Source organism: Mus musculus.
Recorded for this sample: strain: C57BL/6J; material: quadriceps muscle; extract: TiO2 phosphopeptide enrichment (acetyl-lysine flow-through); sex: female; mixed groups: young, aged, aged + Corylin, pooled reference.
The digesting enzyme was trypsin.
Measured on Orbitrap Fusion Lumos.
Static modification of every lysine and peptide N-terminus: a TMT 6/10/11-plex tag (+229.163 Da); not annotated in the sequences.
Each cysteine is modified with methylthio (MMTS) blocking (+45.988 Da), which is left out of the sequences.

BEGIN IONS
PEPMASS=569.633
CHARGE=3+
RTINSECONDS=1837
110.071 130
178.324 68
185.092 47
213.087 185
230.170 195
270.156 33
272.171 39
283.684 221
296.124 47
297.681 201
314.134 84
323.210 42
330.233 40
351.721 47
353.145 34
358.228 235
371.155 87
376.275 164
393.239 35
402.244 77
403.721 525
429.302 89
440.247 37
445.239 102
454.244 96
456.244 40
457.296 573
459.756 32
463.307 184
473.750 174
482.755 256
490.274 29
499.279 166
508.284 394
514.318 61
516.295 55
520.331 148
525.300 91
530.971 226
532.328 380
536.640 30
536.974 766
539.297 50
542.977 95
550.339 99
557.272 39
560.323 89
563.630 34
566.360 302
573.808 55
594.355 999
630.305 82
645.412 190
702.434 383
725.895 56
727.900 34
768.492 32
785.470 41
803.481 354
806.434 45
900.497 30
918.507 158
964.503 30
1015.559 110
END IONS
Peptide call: QVHPDTGIS(+79.97)SK
ID confidence: almost certain
Close rivals: none close
Chemical formula: C65[13C]8H122N17[15N]2O25P
Calculated monoisotopic mass: 1705.8806 Da
Intensity explained: 82%
Bond coverage: 9 of 10
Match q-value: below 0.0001
Labelled peaks: y1 376.275 | y2 463.307 | y3 630.305 | y8++ 557.272 | b1 358.228 | b2 457.296 | b3 594.355 | b3++ 297.681 | b5 806.434 | b5++ 403.721 | b6++ 454.244 | b7 964.503 | b7++ 482.755 | b8++ 539.297 | y3-H3PO4 532.328 | y4-H3PO4 645.412 | y4-H3PO4++ 323.210 | y5-H3PO4 702.434 | y5-H3PO4++ 351.721 | y6-H3PO4 803.481 | y6-H3PO4++ 402.244 | y7-H3PO4 918.507 | y7-H3PO4++ 459.756 | y8-H3PO4 1015.559 | y8-H3PO4++ 508.284 | b6-H2O++ 445.239 | b7-H2O++ 473.750 | b9-H3PO4++ 573.808 | a1 330.233 | a2 429.302 | a3 566.360 | parent-H3PO4+++ 536.974 | parent-H2O+++ 563.630 | internal PD-CO 185.092 | internal PD 213.087 | internal PDT-H2O 296.124 | internal PDT 314.134 | internal PDTG 371.155 | H immonium 110.071 | cleaved tag 230.170